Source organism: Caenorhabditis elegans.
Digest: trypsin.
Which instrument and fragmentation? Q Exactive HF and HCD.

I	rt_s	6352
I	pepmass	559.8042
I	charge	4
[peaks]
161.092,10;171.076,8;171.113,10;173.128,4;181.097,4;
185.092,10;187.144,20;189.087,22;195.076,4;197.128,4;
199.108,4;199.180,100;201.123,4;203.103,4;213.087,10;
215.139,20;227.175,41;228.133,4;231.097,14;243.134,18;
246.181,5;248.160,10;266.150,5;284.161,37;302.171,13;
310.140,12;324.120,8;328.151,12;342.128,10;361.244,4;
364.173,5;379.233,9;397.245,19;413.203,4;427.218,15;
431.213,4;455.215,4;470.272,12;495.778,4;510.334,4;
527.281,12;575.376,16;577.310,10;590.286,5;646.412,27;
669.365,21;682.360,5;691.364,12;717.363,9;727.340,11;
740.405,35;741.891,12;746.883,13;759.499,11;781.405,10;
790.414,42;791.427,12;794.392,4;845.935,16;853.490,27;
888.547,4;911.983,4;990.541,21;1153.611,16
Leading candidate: LISTIEPTEVYHLAAQSHVK
Certainty: 99%
Theoretical neutral mass: 2235.1899 Da | Error: -1.0 ppm | Protein match: GDP-mannose 4,6 dehydratase 1 (bre-1, Q18801) | Position in protein: 124-143 | Taxon: Caenorhabditis elegans | Precursor neutral mass: 2235.188 Da | Stretches of unproven order: S3-E6, E9-V10, A15-Q16, S17-H18, V19-K20
Peak annotations: [(246.181, "y2"), (470.272, "y4"), (669.365, "y6"), (740.405, "y7"), (853.490, "y8"), (990.541, "y9"), (495.778, "y9++"), (1153.611, "y10"), (577.310, "y10++"), (691.364, "y12++"), (741.891, "y13++"), (790.414, "y14++"), (527.281, "y14+++"), (227.175, "b2"), (682.360, "y12-H2O++"), (781.405, "y14-H2O++"), (845.935, "y15-H2O++"), (397.245, "b4-H2O"), (510.334, "b5-H2O"), (199.180, "a2"), (161.092, "ST-CO internal"), (171.076, "ST-H2O internal"), (171.113, "PT-CO internal"), (173.128, "IS-CO internal"), (181.097, "PT-H2O internal"), (187.144, "TI-CO internal"), (189.087, "ST internal"), (197.128, "TI-H2O internal"), (199.108, "PT internal"), (201.123, "IS internal"), (203.103, "TE-CO internal"), (213.087, "TE-H2O internal"), (215.139, "TI internal"), (231.097, "TE internal"), (243.134, "IE internal"), (284.161, "IST-H2O internal"), (302.171, "IST internal"), (310.140, "EPT-H2O internal"), (328.151, "EPT internal"), (427.218, "PTEV internal"), (431.213, "STIE internal"), (590.286, "PTEVY internal"), (727.340, "PTEVYH internal")]